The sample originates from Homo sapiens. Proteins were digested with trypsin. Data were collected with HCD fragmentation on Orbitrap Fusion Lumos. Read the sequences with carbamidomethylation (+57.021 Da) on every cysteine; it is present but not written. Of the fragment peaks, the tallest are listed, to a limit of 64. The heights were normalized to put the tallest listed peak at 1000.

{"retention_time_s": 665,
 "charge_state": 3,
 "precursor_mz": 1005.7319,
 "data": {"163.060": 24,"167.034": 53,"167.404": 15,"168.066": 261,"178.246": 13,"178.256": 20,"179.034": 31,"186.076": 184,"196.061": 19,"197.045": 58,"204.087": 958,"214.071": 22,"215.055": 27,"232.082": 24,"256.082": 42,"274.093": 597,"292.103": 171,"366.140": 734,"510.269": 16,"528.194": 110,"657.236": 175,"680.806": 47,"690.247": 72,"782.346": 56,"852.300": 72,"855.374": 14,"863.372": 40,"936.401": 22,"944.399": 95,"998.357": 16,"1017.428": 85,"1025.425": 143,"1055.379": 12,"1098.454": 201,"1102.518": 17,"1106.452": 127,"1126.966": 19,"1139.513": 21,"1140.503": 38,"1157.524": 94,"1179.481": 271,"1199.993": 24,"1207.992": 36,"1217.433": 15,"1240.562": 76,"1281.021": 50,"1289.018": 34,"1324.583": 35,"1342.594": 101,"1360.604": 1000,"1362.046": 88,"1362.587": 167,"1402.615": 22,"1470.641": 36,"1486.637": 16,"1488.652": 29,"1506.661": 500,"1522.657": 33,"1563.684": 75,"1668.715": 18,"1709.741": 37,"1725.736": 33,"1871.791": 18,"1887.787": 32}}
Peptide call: no reliable match
Observed mass: 3014.174 Da